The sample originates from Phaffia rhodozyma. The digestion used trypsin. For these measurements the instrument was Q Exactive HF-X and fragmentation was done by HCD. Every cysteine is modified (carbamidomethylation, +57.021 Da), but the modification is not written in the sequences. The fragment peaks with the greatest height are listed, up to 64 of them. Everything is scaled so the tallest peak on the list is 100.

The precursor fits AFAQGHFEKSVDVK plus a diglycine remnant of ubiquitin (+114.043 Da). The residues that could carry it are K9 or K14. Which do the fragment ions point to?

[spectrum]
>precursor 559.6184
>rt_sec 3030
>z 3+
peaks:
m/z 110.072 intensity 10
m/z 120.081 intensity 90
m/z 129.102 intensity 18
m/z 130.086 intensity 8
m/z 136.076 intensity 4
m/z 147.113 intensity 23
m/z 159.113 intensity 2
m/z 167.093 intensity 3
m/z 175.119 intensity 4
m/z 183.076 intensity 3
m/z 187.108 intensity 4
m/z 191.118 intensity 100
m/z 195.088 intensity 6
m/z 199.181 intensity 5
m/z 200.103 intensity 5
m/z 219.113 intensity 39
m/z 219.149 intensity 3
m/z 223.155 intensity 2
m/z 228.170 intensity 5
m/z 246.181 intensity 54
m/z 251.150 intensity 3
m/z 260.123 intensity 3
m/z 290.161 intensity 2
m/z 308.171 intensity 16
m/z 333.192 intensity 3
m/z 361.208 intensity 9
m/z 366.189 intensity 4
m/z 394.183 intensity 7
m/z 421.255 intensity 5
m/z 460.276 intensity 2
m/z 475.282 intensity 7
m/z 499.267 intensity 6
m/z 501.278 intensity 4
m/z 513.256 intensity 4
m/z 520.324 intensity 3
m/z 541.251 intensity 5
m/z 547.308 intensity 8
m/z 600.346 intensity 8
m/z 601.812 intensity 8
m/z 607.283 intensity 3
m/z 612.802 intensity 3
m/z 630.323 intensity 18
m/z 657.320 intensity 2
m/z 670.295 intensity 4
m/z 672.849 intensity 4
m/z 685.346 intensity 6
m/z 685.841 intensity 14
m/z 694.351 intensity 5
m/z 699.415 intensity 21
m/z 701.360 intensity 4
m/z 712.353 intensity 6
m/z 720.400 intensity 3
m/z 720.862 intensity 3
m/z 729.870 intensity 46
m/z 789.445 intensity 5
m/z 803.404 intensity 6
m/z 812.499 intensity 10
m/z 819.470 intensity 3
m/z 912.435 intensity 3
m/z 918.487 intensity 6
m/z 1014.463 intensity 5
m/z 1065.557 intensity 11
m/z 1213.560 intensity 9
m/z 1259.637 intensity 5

K9 fits y1 at 147.113, y2 at 246.181 and y3 at 361.208; the alternative, K14, fails to. K9 is the site: AFAQGHFEK(+114.04)SVDVK.

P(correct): 99%
Identified fragments:
imm. H	110.072
imm. F	120.081
y1-H2O	129.102
y1-NH3	130.086
y1	147.113
SV-CO internal	159.113
GH-CO internal	167.093
SV internal	187.108
a2	191.118
GH internal	195.088
AQ internal	200.103
b2	219.113
y2-H2O	228.170
y2	246.181
y3	361.208
AQGH internal	394.183
y4	460.276
y5	547.308
y9++	601.812
y10++	630.323
y11-H2O++	685.346
y11-NH3++	685.841
y11++	694.351
y12-H2O++	720.862
y12++	729.870
y6	789.445
y13++	803.404
y7	918.487
y8	1065.557
y10	1259.637